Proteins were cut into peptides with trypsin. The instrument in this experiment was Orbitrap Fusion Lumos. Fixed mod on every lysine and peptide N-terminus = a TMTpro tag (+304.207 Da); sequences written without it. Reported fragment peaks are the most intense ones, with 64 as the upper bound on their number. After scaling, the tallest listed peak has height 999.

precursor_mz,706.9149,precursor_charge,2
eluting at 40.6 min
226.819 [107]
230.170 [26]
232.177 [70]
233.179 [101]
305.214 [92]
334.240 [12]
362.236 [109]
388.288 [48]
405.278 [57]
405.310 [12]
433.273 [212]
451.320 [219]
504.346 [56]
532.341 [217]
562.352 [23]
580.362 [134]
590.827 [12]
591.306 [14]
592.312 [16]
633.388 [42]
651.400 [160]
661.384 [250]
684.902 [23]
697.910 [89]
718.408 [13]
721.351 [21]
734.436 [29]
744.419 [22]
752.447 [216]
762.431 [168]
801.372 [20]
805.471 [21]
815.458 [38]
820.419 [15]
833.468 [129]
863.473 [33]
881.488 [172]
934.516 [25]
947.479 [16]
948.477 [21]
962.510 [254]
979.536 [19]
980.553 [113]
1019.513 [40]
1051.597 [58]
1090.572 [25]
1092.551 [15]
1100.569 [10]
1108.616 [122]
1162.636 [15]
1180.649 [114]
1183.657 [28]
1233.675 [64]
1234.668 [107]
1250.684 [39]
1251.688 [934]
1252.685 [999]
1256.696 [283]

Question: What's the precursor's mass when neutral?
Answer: With 1.00728 as the proton mass, (m/z − 1.00728) × 2 = 1411.815 Da.

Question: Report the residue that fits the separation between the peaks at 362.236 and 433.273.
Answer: The step is 71.037; alanine (A) has residue mass 71.037 and matches it.

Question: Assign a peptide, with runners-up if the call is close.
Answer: GAVETAEK, probability 0.99

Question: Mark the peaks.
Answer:
  962.510 b7
  661.384 b4
  451.320 y1
  532.341 b3
  752.447 y4
  433.273 b2
  881.488 y5
  762.431 b5
  651.400 y3
  580.362 y2
  833.468 b6
  980.553 y6
  362.236 b1
  305.214 intact tag
  697.910 precursor-H2O^2
  1051.597 y7
  405.278 a2
  504.346 a3
  633.388 y3-H2O
  815.458 b6-H2O
  863.473 y5-H2O
  734.436 y4-H2O
  934.516 a7
  562.352 y2-H2O
  744.419 b5-H2O
  805.471 a6
  334.240 a1

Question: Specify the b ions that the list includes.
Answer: b1, b2, b3, b4, b5, b6 and b7.

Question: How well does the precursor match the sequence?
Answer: Calculation gives m/z 706.9157, hence an error of -1.1 ppm.

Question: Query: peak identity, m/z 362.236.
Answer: m/z 362.236, ion b1, the first residue (G), charge 1+.